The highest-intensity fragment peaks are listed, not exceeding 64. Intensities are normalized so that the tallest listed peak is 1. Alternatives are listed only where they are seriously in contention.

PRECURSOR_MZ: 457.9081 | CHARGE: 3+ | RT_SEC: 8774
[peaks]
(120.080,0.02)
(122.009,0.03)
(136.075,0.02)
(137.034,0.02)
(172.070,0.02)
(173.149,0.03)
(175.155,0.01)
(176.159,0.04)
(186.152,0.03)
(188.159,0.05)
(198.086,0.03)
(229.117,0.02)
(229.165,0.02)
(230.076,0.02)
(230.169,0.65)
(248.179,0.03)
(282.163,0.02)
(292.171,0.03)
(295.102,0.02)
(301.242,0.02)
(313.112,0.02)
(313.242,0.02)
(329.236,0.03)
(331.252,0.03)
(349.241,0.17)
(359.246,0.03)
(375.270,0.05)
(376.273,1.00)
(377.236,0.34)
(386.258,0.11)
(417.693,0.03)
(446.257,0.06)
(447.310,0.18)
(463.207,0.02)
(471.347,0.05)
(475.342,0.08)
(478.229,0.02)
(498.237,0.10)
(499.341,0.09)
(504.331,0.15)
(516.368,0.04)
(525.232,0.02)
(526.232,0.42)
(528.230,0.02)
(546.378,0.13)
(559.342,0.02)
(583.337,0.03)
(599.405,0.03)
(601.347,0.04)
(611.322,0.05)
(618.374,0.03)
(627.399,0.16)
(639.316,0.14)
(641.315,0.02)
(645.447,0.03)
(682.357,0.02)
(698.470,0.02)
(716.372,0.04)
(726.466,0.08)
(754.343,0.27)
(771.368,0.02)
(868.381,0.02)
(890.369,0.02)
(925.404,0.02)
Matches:
1) (tmt)-FC(mmts)LDNGAK(tmt) (99%)
Modified residues: a TMT 6/10/11-plex tag on the N-terminus, methylthio (MMTS) blocking on C2 and a TMT 6/10/11-plex tag on K8
Formula: C54[13C]8H100N12[15N]2O16S2
Monoisotopic mass: 1370.7092 Da
Intensity explained: 67%
Cleavages seen: 7 of 7
Measured neutral mass: 1370.702 Da
Assignments: 376.273: y1 | 230.169: intact tag | 526.232: b2 | 377.236: b1 | 754.343: b4 | 447.310: y2 | 349.241: a1 | 504.331: y3 | 639.316: b3 | 611.322: a3 | 601.347: y4-NH3 | 716.372: y5-NH3 | 618.374: y4 | 359.246: y1-NH3 | 925.404: b6 | 230.076: internal DN | 120.080: immonium F | 868.381: b5 | 172.070: internal NG | 229.117: internal LD

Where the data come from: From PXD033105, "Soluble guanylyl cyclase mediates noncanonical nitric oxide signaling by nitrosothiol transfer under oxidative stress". Organisms in this study: Mus musculus and Rattus norvegicus. Proteins digested with trypsin, TMT 10-plex labelled, pooled, high-pH RP fractionated; biotinylated (formerly S-nitrosated) peptides enriched by avidin affinity; nano-LC C18 on Orbitrap, data-dependent CID MS/MS. The proteins underwent trypsin digestion. For these measurements the instrument was Q Exactive HF.